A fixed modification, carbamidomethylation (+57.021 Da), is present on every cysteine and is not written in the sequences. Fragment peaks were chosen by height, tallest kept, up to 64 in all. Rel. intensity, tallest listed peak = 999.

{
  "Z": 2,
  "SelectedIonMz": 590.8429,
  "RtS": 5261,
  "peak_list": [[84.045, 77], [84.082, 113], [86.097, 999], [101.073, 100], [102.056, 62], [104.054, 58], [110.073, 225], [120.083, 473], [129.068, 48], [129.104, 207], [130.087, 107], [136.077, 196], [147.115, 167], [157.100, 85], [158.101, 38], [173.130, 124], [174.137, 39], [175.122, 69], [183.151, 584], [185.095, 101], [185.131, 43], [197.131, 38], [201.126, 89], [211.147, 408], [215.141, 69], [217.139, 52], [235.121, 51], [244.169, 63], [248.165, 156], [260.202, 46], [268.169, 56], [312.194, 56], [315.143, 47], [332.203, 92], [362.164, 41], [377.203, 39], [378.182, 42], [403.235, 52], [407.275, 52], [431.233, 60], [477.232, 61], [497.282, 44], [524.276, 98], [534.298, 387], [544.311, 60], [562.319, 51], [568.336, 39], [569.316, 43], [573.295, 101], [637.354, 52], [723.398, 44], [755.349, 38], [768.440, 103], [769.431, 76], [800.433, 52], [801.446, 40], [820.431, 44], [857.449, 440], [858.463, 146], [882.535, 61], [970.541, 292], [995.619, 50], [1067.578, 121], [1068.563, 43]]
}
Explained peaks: 86.097 is imm. L/I, 183.151 is a2, 120.083 is imm. F, 857.449 is y7, 211.147 is b2, 534.298 is y9^2, 970.541 is y8, 129.104 is y1-18, 136.077 is imm. Y, 147.115 is y1, 248.165 is y2, 1067.578 is y9, 84.082 is imm. K-17, 130.087 is y1-17, 524.276 is y4, 84.045 is imm. E-18, 102.056 is imm. E, 544.311 is b5, 431.233 is internal-PLGY, 268.169 is internal-PLG, 637.354 is y5, 800.433 is y6, 377.203 is y3
Candidate: IPLGYIFETK (99%)
Formula: C58H89N11O15; Calculated monoisotopic mass: 1179.6540 Da; Precursor mass error: +14.6 ppm; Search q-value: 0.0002; Source protein: Exportin-1 (XPO1, O14980); Species: Homo sapiens

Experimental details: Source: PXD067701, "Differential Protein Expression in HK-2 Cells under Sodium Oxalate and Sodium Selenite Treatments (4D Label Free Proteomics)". Species: Homo sapiens. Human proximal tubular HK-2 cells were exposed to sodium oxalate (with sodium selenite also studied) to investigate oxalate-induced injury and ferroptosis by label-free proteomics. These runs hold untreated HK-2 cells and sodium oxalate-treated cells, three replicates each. The peptides come from proteins digested with trypsin. Data were collected with HCD fragmentation on Q Exactive.